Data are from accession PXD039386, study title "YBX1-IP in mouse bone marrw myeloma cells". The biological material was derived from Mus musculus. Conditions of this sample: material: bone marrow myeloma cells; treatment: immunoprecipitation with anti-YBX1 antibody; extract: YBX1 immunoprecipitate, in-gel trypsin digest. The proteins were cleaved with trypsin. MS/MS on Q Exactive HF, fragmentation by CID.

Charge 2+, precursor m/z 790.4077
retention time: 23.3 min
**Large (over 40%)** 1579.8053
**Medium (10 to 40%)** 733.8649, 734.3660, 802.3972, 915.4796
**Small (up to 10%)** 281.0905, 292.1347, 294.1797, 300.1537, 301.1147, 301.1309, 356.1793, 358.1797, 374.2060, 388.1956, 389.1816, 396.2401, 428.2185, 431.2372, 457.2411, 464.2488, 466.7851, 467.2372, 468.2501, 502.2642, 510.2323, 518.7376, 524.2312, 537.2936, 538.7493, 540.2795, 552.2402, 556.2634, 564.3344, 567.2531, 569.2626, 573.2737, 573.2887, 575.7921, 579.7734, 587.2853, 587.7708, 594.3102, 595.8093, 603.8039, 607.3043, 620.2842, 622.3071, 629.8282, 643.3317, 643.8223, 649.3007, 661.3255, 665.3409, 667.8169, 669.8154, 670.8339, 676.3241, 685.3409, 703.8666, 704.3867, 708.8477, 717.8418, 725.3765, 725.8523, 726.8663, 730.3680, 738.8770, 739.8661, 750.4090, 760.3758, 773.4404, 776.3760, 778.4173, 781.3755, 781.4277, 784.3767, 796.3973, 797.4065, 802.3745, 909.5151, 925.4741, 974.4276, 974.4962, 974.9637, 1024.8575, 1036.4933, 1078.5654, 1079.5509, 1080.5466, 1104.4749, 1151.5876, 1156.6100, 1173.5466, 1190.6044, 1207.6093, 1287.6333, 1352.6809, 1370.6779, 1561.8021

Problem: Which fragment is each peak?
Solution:
ion	m/z
y2 +FK	294.1797
y3 +H	431.2372
y6 +HYA	802.3972
y8 +YL	1078.5654
y9²⁺ +Q	603.8039
y10²⁺ +Y	685.3409
y11²⁺ +P	733.8649
b3 +LPY	374.2060
b4 +Q	502.2642
b5 +Y	665.3409
b6 +L	778.4173
b7 +H	915.4796
b10²⁺ +YAH	643.8223
b11-NH3²⁺	708.8477
p	1579.8053
PYQ internal	389.1816

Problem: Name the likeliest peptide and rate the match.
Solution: LPYQYLHYAHFK (prob. 99%)

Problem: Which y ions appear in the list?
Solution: y2, y3, y6, y8, y9, y10 and y11.

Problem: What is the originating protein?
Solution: Endoplasmic reticulum protein SC65 (P3h4, Q8K2B0), residues 149 to 160.

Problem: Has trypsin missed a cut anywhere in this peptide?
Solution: Zero.

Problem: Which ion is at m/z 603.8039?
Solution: Identity of m/z 603.8039: y9²⁺ - the last 9 residues (QYLHYAHFK), charge 2+.